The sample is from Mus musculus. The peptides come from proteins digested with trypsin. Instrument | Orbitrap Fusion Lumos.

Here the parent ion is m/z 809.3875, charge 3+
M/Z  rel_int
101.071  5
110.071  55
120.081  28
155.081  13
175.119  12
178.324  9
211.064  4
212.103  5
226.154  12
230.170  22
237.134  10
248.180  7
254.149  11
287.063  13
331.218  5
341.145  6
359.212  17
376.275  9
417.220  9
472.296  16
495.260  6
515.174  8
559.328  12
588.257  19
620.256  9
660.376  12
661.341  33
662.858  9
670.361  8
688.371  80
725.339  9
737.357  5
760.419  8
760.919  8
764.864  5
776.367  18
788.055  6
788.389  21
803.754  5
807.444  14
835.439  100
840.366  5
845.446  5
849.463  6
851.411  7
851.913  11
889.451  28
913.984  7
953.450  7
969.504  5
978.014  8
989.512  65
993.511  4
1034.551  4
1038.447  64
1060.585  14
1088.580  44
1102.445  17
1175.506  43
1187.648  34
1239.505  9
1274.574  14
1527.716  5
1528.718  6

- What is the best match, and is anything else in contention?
  (+229.16)-EISEFPGVVHC(+45.99)LDFQQM(+15.99)R
Probability: 99%

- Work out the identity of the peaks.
  175.12 -> y1, 725.34 -> y5, 840.37 -> y6, 953.45 -> y7, 1102.45 -> y8, 1239.51 -> y9, 620.26 -> y9^2+, 359.21 -> b1, 472.30 -> b2, 559.33 -> b3, 688.37 -> b4, 835.44 -> b5, 989.51 -> b7, 1088.58 -> b8, 1187.65 -> b9, 662.86 -> b10^2+, 737.36 -> b11^2+, 851.41 -> b13^2+, 661.34 -> y5-CH4SO, 776.37 -> y6-CH4SO, 889.45 -> y7-CH4SO, 1038.45 -> y8-CH4SO, 1175.51 -> y9-CH4SO, 588.26 -> y9-CH4SO^2+, 1274.57 -> y10-CH4SO, 1527.72 -> y13-CH4SO, 670.36 -> b4-H2O, 331.22 -> a1, 660.38 -> a4, 807.44 -> a5, 1060.59 -> a8, 788.06 -> prec-CH4SO^3+, 155.08 -> int. PG, 237.13 -> int. VH, 254.15 -> int. PGV, 287.06 -> int. HC(+45.99), 515.17 -> int. HC(+45.99)LD, 101.07 -> Imm-Q, 110.07 -> Imm-H, 120.08 -> Imm-F, 230.17 -> cleaved tag, 851.91 -> b13^2+ iso1, 1528.72 -> y13-CH4SO iso1